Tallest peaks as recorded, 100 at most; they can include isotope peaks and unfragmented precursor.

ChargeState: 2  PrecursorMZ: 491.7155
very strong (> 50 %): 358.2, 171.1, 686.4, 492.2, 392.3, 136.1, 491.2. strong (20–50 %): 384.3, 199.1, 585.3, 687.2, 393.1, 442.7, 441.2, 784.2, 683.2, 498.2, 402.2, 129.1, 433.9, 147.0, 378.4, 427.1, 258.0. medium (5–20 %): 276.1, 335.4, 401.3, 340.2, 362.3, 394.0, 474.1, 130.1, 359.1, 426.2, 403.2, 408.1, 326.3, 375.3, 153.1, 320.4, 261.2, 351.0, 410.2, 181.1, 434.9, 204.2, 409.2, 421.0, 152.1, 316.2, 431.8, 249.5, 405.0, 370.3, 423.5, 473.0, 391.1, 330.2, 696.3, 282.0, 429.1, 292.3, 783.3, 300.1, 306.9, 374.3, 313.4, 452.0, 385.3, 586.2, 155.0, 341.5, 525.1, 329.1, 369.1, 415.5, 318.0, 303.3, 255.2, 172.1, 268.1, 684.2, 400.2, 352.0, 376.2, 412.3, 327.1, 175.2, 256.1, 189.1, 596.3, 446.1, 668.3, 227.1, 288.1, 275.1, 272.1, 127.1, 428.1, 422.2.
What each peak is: 129.1 y1-H2O+, 147.0 y1+, 171.1 a2+, 181.1 b2-H2O+, 199.1 b2+, 204.2 y2+, 261.2 y3+, 272.1 a3+, 282.0 b3-H2O+, 300.1 b3+, 340.2 y4-H2O+, 358.2 y4+, 359.1 y4+ isotope, 369.1 b4-H2O+, 392.3 y9-H3PO4++, 427.1 y5-H3PO4+, 428.1 y5-H3PO4+ isotope, 441.2 y9++, 442.7 precursor-H3PO4++, 498.2 y6-H3PO4+, 525.1 y5+, 585.3 y7-H3PO4+, 586.2 y7-H3PO4+ isotope, 596.3 y6+, 683.2 y7+, 684.2 y7+ isotope, 686.4 y8-H3PO4+, 687.2 y8-H3PO4+ isotope, 783.3 y9-H3PO4+
Proposed peptide: TPTSAS[+79.9663]PGGK [secure]
Modifications: phosphorylation on S6
Molecular formula: C37H64N11O18P
Monoisotopic mass: 981.4168 Da
Precursor error: -0.4 ppm
Matched intensity: 42%
Protein match: MKI67 FHA domain-interacting nucleolar phosphoprotein (Nifk, Q91VE6)
Residues: 299-308
Taxon: Mus musculus

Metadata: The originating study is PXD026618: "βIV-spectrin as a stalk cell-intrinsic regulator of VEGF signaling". organism=Mus musculus. Sample details: material: endothelial cells; extract: phosphopeptide enrichment, TiO2. Acquisition was done on Orbitrap Fusion Lumos. Low-resolution MS/MS; allow 0.5 m/z on fragment masses.